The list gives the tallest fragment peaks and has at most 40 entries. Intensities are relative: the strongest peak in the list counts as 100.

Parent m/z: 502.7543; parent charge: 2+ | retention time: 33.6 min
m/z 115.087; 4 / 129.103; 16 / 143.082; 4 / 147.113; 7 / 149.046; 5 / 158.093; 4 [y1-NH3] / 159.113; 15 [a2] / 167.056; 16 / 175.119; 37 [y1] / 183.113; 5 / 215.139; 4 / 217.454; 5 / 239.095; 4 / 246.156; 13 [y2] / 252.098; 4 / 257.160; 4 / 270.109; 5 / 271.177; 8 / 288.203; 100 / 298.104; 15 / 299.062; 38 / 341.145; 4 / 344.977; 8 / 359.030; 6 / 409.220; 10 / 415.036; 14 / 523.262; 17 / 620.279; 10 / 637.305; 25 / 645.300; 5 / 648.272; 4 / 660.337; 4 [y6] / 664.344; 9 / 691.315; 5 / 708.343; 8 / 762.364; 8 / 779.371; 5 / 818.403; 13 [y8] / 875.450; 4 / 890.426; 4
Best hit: SVSADAEVAR
Est. probability: 0.75
Close rivals: other (0.25)
Observed mass: 1003.494 Da

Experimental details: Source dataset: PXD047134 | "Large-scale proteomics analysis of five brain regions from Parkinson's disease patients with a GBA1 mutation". The biological material was derived from Homo sapiens. Sample details: material: brain tissue; clinical group: idiopathic Parkinson's disease. Proteolytic enzyme: trypsin. Spectra were acquired by HCD fragmentation; the instrument was Q Exactive HF.